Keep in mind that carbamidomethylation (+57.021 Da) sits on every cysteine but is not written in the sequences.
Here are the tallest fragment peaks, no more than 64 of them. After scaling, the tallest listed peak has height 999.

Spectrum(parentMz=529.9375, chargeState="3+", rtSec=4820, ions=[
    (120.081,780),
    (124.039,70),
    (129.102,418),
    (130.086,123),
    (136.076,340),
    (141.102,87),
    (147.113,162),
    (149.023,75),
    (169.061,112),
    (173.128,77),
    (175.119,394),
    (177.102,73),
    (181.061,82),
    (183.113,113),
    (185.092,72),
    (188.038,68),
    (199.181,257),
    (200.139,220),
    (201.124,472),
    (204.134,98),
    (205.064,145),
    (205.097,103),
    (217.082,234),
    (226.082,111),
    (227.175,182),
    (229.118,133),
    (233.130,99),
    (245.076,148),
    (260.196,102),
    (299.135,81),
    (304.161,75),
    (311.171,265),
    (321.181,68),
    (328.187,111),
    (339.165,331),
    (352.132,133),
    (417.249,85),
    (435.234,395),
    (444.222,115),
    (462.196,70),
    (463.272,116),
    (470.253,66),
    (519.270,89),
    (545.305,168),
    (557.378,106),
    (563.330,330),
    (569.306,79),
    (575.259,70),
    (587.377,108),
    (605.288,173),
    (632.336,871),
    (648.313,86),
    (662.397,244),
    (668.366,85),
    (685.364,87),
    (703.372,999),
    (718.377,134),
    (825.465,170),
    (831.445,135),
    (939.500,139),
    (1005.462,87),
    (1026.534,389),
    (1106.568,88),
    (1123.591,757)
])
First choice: FGM[+15.9949]LPSNYVKPYR
Confidence in the match: 0.99
Lower-ranked matches: none found
Modified residues: oxidation on M3; Molecular formula: C74H110N18O19S; Monoisotopic mass: 1586.7915 Da; Precursor mass error: -0.5 ppm; Matched intensity: 36%; Bonds covered: 10 of 12; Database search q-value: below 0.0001; Order not shown by the fragments: F1-G2, P11-Y12
Peaks accounted for:
175.12,y1
435.23,y3
563.33,y4
662.40,y5
825.47,y6
939.50,y7
470.25,y7++
1026.53,y8
1123.59,y9
205.10,b2
352.13,b3
1106.57,y9-NH3
177.10,a2
299.14,int PSN
462.20,int PSNY
120.08,immonium F
136.08,immonium Y

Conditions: Sample origin: Schistosoma mansoni. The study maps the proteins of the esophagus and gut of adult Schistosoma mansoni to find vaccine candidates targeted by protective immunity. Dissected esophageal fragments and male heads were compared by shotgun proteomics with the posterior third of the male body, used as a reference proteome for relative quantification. Sample details: material: male posterior third (back end); time: adult, 45 days after mouse infection; sex: male. Proteins were digested with trypsin.